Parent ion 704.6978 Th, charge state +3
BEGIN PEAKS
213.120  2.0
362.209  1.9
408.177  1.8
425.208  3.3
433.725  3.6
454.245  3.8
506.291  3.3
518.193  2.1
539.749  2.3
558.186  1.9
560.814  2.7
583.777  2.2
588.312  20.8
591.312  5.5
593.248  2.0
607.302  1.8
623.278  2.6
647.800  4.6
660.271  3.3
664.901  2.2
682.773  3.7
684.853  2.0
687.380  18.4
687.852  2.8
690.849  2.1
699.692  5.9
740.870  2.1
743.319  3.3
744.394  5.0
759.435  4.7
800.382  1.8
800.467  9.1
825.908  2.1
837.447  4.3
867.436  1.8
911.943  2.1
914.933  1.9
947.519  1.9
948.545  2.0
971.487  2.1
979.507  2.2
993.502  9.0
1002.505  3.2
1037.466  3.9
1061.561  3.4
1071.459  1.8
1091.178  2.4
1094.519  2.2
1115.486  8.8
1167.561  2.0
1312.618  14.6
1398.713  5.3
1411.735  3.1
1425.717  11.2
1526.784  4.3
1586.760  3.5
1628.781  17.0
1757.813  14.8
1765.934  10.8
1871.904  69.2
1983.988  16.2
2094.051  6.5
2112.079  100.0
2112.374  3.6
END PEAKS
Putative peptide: KLLEMEEQAAFLVGSATPR and a sodium ion in place of a proton (+21.982 Da), position not fixed by the fragments - fairly confident
From protein: Amine oxidase [copper-containing] 3 (AOC3, Q16853)
Peak assignments: 588.31 = y6 | 687.38 = y7 | 800.47 = y8 | 947.52 = y9 | 684.85 = y13^2 | 1628.78 = y15 | 1757.81 = y16 | 1983.99 = y18 | 744.39 = b6 | 1094.52 = b9 | 1312.62 = b11 | 1425.72 = b12 | 740.87 = y14-NH3^2 | 647.80 = b11-H2O^2 | 825.91 = b15-H2O^2 | 911.94 = b17-H2O^2 | 2112.08 = p

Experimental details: Organism: Homo sapiens. The enzyme used for digestion was trypsin. Data acquired on timsTOF Pro. Where isotope peaks gave a fragment's charge, it was converted to its singly charged m/z.